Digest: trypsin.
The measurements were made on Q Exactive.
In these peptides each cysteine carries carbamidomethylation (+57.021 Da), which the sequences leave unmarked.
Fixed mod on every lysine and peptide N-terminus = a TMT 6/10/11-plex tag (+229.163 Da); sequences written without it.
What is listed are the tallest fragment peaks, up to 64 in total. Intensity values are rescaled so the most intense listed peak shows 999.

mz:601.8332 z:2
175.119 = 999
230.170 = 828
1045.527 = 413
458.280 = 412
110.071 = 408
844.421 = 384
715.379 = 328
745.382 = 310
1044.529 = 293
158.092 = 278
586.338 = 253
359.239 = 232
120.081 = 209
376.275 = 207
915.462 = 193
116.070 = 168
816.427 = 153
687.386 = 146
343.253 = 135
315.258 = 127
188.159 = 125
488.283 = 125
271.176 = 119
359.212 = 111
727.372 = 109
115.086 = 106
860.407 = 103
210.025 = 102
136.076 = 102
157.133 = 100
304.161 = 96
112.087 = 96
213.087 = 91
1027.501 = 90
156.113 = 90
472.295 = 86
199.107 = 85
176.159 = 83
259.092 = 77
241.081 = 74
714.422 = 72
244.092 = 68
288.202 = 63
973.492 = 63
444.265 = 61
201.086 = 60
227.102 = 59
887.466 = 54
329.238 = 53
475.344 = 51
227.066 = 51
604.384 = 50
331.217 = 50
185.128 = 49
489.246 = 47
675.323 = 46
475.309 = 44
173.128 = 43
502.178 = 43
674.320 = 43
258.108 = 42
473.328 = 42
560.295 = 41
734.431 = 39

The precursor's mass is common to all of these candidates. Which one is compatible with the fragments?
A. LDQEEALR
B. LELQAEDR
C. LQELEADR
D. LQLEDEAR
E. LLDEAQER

Candidate A, LDQEEALR.

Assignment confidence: near certain
Explained peaks: 112.087 = immonium R-17, 157.133 = internal-AL-28, 158.092 = y1-17, 175.119 = y1, 185.128 = internal-AL, 201.086 = internal-EA, 230.170 = tag ion, 241.081 = internal-EE-18, 244.092 = internal-DQ, 258.108 = internal-QE, 259.092 = internal-EE, 271.176 = y2-17, 288.202 = y2, 315.258 = a1, 343.253 = b1, 359.239 = y3, 458.280 = b2, 488.283 = y4, 502.178 = internal-DQEE, 586.338 = b3, 687.386 = a4, 715.379 = b4, 727.372 = y6-18, 745.382 = y6, 816.427 = a5, 844.421 = b5, 860.407 = y7, 887.466 = a6, 915.462 = b6